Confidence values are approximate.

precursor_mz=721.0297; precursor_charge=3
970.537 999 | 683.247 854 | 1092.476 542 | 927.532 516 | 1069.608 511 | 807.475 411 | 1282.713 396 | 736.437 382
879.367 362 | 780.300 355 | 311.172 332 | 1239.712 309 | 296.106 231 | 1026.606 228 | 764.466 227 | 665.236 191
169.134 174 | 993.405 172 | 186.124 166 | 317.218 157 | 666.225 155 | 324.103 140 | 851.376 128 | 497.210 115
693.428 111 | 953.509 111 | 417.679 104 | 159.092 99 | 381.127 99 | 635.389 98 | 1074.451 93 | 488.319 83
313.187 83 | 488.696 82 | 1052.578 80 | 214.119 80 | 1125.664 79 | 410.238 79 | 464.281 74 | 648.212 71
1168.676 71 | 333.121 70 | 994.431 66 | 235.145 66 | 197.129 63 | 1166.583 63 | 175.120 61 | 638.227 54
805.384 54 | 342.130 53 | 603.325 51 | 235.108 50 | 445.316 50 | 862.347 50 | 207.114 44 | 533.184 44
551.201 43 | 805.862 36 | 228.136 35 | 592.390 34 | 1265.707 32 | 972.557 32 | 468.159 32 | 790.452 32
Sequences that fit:
1) C(+57.02)YGSTNPVNVVYATFK(+43.01)GLK - 90%
Chemical formula: C97H149N25O29S
Monoisotopic mass: 2160.0674 Da
Precursor mass error: -0.0 ppm
Bonds covered: 14 of 18
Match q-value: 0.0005
Protein: Small ribosomal subunit protein uS5 (rpsE, Q9HWF2)
Measured neutral mass: 2160.067 Da
Marked peaks:
970.537 999 [y8] | 683.247 854 [b6] | 1092.476 542 [b10] | 927.532 516 [none] | 1069.608 511 [y9] | 807.475 411 [y7] | 1282.713 396 [y11] | 736.437 382 [y6]
879.367 362 [b8] | 780.300 355 [b7] | 311.172 332 [NPV internal] | 1239.712 309 [none] | 296.106 231 [a2] | 1026.606 228 [none] | 764.466 227 [none] | 665.236 191 [b6-H2O]
169.134 174 [PV-CO internal] | 993.405 172 [b9] | 186.124 166 [VN-CO internal] | 317.218 157 [y3] | 666.225 155 [b6-NH3] | 324.103 140 [b2] | 851.376 128 [a8] | 497.210 115 [none]
693.428 111 [none] | 953.509 111 [y8-NH3] | 417.679 104 [none] | 159.092 99 [none] | 381.127 99 [b3] | 635.389 98 [y5] | 1074.451 93 [none] | 488.319 83 [y4]
313.187 83 [VNV internal] | 488.696 82 [none] | 1052.578 80 [y9-NH3] | 214.119 80 [VN internal] | 1125.664 79 [none] | 410.238 79 [PVNV internal] | 464.281 74 [none] | 648.212 71 [none]
1168.676 71 [y10] | 333.121 70 [none] | 994.431 66 [none] | 235.145 66 [none] | 197.129 63 [PV internal] | 1166.583 63 [none] | 175.120 61 [none] | 638.227 54 [none]
805.384 54 [none] | 342.130 53 [none] | 603.325 51 [none] | 235.108 50 [YA internal] | 445.316 50 [none] | 862.347 50 [b8-NH3] | 207.114 44 [YA-CO internal] | 533.184 44 [none]
551.201 43 [none] | 805.862 36 [none] | 228.136 35 [none] | 592.390 34 [none] | 1265.707 32 [none] | 972.557 32 [none] | 468.159 32 [b4] | 790.452 32 [y7-NH3]

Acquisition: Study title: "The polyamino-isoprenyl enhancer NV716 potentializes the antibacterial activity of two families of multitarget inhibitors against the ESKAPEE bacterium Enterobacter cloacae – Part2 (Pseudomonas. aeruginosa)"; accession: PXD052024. The sample derives from Pseudomonas aeruginosa BWHPSA046. The sample: strain: PAO1; material: total cell lysate; extract: streptavidin enrichment of desthiobiotin-clicked proteins. The digesting enzyme was trypsin. Analysis was carried out on Q Exactive Plus. Peaks come from MaxQuant's processed lists, in which most multiply charged fragments are given as 1+.